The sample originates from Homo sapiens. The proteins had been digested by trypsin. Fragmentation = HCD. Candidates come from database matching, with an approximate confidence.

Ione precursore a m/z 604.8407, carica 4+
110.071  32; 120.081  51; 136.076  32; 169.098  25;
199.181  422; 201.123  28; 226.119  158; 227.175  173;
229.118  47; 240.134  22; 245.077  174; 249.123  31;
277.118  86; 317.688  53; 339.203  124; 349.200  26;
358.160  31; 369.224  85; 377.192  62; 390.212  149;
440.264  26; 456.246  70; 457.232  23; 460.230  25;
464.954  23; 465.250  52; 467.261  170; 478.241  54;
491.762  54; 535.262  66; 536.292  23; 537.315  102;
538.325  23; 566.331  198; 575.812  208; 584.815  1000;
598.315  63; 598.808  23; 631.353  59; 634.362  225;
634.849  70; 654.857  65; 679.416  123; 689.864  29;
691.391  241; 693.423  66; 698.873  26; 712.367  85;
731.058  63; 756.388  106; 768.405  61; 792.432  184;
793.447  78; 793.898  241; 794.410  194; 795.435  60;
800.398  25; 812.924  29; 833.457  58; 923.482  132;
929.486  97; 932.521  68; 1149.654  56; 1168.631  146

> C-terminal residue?
That is arginine (R).

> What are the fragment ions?
  584.815 y12++
  199.181 a2
  691.391 y7
  634.362 y6
  575.812 y12-H2O++
  566.331 internal-PQLQV
  792.432 y8
  245.077 internal-DE
  227.175 b2
  467.261 internal-PQLQ
  226.119 internal-PQ
  390.212 y12+++
  1168.631 y12
  339.203 internal-IPQ
  679.416 internal-PQLQVL
  756.388 y15++
  537.315 y5
  929.486 y9
  369.224 y3
  456.246 y9-H2O++
  693.423 b6
  535.262 internal-PAAHTG
  377.192 internal-PAAH
  1149.654 b10
  491.762 y10-H2O++
  478.241 internal-PAAHT
  317.688 y6++
  465.250 y9++
  229.118 internal-LD
  110.071 Imm-H
  358.160 internal-LDE
  689.864 y14-H2O++
  812.924 y16++
  201.123 internal-LD-CO
  440.264 y4
  698.873 y14++
  169.098 internal-PA
  457.232 internal-VLDE
  536.292 y11++
  240.134 internal-PAA

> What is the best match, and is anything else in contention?
  LIPQLQVLDEVPAAHTGPPAPPR (prob. 0.99)

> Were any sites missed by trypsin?
The peptide contains none.

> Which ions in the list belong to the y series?
y3, y4, y5, y6, y7, y8, y9, y11, y12, y14, y15 and y16.